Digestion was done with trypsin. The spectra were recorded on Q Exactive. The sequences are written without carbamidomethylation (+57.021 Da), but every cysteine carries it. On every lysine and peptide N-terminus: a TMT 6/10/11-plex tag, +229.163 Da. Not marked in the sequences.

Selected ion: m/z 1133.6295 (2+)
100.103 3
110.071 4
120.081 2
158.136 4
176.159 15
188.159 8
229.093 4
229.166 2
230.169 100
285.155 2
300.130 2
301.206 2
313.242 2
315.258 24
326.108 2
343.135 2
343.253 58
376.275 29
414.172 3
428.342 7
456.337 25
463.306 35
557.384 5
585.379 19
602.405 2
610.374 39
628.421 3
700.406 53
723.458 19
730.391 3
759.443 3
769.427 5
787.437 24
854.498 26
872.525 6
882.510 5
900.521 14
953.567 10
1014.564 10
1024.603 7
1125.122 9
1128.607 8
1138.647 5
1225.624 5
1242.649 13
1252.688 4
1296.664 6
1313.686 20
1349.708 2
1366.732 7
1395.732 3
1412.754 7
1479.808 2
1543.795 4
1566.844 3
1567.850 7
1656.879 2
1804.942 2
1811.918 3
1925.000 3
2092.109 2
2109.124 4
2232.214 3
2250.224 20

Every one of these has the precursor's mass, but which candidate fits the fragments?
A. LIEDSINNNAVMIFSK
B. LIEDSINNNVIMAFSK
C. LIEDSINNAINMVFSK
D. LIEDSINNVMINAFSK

A. The b and y ion matches total 25 for A, 19 for B, 17 for C and 17 for D.

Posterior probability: 99%
Fragment ions: 120.08: imm. F, 229.09: internal-NN, 230.17: intact tag, 285.16: internal-NAV, 300.13: internal-NNA, 315.26: a1, 343.14: internal-NNN, 343.25: b1, 376.28: y1, 414.17: internal-NNNA, 428.34: a2, 456.34: b2, 463.31: y2, 557.38: a3, 585.38: b3, 610.37: y3, 700.41: b4, 723.46: y4, 759.44: a5, 769.43: b5-H2O, 787.44: b5, 854.50: y5, 872.53: a6, 882.51: b6-H2O, 900.52: b6, 953.57: y6, 1014.56: b7, 1024.60: y7, 1125.12: parent-NH3++, 1128.61: b8, 1138.65: y8, 1225.62: b9-NH3, 1242.65: b9, 1252.69: y9, 1296.66: b10-NH3, 1313.69: b10, 1349.71: y10-NH3, 1366.73: y10, 1395.73: b11-NH3, 1412.75: b11, 1479.81: y11, 1543.80: b12, 1566.84: y12, 1656.88: b13